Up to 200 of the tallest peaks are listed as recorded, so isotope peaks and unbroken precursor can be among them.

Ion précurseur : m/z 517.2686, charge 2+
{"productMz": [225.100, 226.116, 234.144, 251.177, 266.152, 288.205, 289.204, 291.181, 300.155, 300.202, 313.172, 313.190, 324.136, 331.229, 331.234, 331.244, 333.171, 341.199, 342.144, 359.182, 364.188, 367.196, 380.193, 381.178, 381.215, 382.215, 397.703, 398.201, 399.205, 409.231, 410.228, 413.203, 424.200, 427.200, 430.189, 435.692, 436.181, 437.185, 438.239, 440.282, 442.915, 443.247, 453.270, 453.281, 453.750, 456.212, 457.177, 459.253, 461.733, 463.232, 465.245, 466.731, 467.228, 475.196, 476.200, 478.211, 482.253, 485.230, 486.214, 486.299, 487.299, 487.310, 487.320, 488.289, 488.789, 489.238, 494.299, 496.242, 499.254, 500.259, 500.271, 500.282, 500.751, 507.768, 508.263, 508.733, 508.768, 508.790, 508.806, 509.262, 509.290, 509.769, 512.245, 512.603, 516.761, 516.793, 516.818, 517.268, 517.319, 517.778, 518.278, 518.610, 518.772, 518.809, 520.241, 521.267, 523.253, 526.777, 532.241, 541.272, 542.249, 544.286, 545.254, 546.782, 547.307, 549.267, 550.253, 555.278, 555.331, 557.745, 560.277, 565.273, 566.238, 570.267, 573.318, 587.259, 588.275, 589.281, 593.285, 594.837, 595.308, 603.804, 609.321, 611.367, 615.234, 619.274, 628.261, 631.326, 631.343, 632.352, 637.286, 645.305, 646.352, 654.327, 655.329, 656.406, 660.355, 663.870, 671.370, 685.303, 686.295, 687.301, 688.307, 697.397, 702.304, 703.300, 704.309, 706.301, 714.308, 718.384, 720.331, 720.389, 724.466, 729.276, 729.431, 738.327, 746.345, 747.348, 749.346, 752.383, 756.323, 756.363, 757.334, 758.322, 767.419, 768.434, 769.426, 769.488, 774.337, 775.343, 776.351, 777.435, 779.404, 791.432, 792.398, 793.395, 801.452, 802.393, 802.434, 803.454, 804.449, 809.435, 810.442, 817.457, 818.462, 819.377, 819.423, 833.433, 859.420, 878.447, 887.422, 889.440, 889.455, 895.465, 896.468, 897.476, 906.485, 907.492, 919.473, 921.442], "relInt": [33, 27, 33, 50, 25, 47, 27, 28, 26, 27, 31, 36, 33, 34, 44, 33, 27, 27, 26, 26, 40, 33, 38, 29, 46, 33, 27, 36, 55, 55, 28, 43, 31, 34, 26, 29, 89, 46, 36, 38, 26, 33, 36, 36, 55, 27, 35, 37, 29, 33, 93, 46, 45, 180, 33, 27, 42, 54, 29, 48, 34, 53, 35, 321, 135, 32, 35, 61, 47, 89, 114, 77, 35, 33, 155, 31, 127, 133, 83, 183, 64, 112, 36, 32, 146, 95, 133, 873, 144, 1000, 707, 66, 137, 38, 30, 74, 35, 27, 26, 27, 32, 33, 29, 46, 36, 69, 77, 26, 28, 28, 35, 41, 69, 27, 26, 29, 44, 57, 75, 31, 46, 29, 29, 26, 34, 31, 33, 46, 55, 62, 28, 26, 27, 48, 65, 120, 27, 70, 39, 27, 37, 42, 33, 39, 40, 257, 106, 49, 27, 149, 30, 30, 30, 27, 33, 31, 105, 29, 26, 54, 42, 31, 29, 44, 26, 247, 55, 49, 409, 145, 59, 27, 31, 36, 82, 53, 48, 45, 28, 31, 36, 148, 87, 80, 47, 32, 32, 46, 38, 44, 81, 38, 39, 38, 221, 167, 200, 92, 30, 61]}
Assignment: HSSYIDAIK
Est. probability: 99%
Close rivals: n/a
Share of listed intensity explained: 26%
Cleavages seen: 7 of 8
Order taken from the database: S3-Y4
Interpreted peaks: b2 at 225.100; int IDA at 300.155; y3 at 331.234; int SYI at 364.188; b4-18 at 457.177; b4 at 475.196; b4 iso1 at 476.200; precursor-18(2+) at 508.263; precursor-18(2+) iso1 at 508.768; precursor(2+) at 517.268; a5 at 560.277; b5-18 at 570.267; b5 at 588.275; b6 at 703.300; b6 iso1 at 704.309; a7 at 746.345; a7 iso1 at 747.348; b7-18 at 756.323; b7 at 774.337; b7 iso1 at 775.343; b7 iso2 at 776.351; y7-18 at 791.432; y7 at 809.435; y7 iso1 at 810.442; y8-18 at 878.447; b8 at 887.422; y8 at 896.468; y8 iso1 at 897.476

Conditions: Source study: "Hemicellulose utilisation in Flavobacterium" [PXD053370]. The sample was obtained from Flavobacterium sp. F52. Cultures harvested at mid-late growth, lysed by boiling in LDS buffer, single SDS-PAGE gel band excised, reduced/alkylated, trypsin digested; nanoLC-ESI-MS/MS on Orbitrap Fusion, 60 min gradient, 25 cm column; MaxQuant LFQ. Sample details: material: whole cells; medium: minimal A medium with glucose. The protein sample was treated with trypsin for digestion. MS used: Orbitrap Fusion.